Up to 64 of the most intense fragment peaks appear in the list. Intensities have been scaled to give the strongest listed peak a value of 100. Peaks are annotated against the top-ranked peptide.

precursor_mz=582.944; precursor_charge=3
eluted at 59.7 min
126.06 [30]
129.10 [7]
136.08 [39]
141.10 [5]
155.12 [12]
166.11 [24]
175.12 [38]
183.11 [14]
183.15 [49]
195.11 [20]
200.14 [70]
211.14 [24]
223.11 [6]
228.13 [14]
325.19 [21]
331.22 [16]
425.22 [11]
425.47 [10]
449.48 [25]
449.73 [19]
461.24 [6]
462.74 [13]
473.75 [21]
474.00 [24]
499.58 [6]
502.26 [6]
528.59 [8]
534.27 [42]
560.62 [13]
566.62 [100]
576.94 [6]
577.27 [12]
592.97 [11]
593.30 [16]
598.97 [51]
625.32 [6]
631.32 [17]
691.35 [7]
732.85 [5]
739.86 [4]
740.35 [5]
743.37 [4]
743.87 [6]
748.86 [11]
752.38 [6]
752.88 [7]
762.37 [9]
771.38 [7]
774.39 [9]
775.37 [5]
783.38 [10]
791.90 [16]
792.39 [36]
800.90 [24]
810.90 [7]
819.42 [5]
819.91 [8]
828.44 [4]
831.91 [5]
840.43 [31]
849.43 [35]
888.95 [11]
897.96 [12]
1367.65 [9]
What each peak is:
  136.08 imm(Y)
  175.12 y(1)
  223.11 a(2)
  461.24 y(12)+++
  499.58 y(13)+++
  576.94 parent-H2O+++
  577.27 parent-NH3+++
  691.35 y(12)++
  739.86 y(13)-H2O++
  740.35 y(13)-NH3++
  748.86 y(13)++
  783.38 y(14)-H2O++
  792.39 y(14)++
First choice: YSDMIVAAIQAEKNR and a calcium ion in place of two protons (+37.947 Da), position not fixed by the fragments
Match probability: 25%
Measured neutral mass: 1745.810 Da

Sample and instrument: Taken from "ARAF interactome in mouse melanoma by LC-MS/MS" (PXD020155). Material from Mus musculus was analysed. Conditions of this sample: strain: NRAS-mutated mouse melanoma cells; material: cultured melanoma cells; medium: HAM F-12 with 10% fetal bovine serum; extract: anti-ARAF immunoprecipitation, on-bead tryptic digest. The protease used was trypsin. Fragmentation was carried out by HCD, with Q Exactive HF-X as the instrument.